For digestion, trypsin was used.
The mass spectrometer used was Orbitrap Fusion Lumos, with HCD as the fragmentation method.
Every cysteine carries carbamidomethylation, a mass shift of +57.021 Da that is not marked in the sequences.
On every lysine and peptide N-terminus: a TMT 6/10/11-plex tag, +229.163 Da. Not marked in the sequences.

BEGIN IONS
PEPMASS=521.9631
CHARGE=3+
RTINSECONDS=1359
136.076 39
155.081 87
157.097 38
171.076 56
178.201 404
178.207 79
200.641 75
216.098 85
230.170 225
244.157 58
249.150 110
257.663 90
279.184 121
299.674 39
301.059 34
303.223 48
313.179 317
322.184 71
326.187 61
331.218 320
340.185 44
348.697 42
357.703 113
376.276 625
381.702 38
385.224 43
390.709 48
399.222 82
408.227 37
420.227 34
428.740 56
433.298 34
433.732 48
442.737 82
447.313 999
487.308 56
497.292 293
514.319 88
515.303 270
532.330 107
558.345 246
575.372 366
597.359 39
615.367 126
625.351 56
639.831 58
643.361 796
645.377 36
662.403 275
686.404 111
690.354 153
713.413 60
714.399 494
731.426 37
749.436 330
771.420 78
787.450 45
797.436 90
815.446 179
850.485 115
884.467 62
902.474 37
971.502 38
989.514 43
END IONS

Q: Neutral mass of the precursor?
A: It is 1562.867 Da, since (m/z − 1.00728) × 3 gives that value.

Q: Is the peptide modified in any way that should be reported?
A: No, none to report.

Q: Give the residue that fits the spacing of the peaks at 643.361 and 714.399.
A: The peaks are 71.038 apart, matching alanine (A) with residue mass 71.037.

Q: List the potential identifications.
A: TPSQATSSQAK [99%]

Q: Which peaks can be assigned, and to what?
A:
376.276: y1
447.313: y2
575.372: y3
662.403: y4
749.436: y5
850.485: y6
331.218: b1
515.303: b3
643.361: b4
714.399: b5
815.446: b6
902.474: b7
989.514: b8
558.345: y3-NH3
645.377: y4-NH3
731.426: y5-H2O
497.292: b3-H2O
625.351: b4-H2O
797.436: b6-H2O
884.467: b7-H2O
971.502: b8-H2O
303.223: a1
487.308: a3
615.367: a4
686.404: a5
787.450: a6
216.098: SQ internal
230.170: whole tag

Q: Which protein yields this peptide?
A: Membrane-bound acylglycerophosphatidylinositol O-acyltransferase MBOAT7 (Mboat7, Q8CHK3), residues 457 to 467.

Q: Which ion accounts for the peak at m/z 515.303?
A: Ion: b3. m/z: 515.303. Corresponds to the first 3 residues (TPS), charge 1+.